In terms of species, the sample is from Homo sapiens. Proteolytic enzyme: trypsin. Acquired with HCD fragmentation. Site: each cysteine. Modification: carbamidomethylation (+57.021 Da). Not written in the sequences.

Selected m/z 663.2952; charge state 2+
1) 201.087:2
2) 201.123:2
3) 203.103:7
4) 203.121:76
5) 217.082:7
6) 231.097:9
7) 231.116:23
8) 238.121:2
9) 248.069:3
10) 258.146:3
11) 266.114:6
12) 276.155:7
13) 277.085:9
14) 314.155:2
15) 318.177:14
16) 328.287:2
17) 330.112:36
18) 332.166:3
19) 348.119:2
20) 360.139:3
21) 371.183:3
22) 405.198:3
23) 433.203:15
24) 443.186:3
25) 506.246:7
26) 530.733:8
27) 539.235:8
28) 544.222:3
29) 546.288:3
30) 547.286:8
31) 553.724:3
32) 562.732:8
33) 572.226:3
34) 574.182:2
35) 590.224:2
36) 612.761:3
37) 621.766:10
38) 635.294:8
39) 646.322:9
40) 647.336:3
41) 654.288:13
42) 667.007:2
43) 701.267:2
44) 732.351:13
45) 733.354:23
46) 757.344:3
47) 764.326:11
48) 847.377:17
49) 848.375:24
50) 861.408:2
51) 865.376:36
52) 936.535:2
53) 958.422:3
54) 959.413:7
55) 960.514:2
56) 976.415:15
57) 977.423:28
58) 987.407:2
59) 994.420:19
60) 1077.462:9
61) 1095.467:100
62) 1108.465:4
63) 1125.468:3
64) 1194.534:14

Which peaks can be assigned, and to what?
m/z 201.123: internal-VT
m/z 203.103: internal-TE-CO
m/z 203.121: a2
m/z 231.097: internal-TE
m/z 231.116: b2
m/z 258.146: y2-H2O
m/z 276.155: y2
m/z 314.155: b3-H2O
m/z 332.166: b3
m/z 360.139: internal-ETE
m/z 405.198: y3
m/z 506.246: y4
m/z 539.235: y9-H2O^2
m/z 635.294: y5
m/z 654.288: prec-H2O^2
m/z 764.326: y6
m/z 847.377: y7-H2O
m/z 865.376: y7
m/z 976.415: y8-H2O
m/z 994.420: y8
m/z 1077.462: y9-H2O
m/z 1095.467: y9
m/z 1194.534: y10

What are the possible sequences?
MVTETEETQ[Deamidated]EK
Confidence: very high, 99%
Next best: none close

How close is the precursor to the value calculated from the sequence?
The expected m/z is 663.2925, making the error +4.1 ppm.

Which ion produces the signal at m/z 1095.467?
m/z 1095.467: y9, the last 9 residues (TETEETQEK), charge 1+.

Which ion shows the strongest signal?
mz=1095.467; ion=y9; description=the last 9 residues (TETEETQEK), charge 1+

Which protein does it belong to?
Splicing regulator SDE2 (SDE2, Q6IQ49), residues 312 to 322.